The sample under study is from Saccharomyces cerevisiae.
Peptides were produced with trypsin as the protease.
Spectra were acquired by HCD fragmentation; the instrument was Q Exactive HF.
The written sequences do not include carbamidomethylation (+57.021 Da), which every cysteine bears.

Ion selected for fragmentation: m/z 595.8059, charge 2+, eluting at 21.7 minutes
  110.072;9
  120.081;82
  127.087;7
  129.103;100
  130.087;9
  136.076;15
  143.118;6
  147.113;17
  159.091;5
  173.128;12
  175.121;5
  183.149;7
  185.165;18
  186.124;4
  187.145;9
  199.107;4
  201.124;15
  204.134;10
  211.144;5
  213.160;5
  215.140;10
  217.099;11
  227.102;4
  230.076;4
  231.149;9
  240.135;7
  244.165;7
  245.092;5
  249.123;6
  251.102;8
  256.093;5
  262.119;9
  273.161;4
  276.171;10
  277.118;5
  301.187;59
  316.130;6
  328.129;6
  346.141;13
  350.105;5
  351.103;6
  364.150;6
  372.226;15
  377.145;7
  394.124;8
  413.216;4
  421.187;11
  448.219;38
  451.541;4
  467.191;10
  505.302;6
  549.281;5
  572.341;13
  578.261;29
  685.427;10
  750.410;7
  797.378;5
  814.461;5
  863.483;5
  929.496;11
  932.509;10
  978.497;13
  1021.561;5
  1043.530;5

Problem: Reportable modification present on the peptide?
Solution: No reportable modification.

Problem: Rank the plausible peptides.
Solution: FNDELSLAPGK
Confidence in the match: 0.99
Runners-up: none

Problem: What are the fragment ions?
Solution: imm F (120.081) | y1-H2O (129.103) | y1-NH3 (130.087) | y1 (147.113) | y2-H2O (186.124) | y2 (204.134) | b2-NH3 (245.092) | b2 (262.119) | y3 (301.187) | y4 (372.226) | b3 (377.145) | y6 (572.341) | y7 (685.427) | y8 (814.461) | y9 (929.496) | y10 (1043.530)

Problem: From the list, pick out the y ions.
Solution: y1, y2, y3, y4, y6, y7, y8, y9 and y10.

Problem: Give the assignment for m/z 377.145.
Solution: The m/z 377.145 peak is b3, meaning the first 3 residues (FND), charge 1+.

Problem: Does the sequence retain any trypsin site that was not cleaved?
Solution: None were missed.

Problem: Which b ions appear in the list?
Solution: b2 and b3.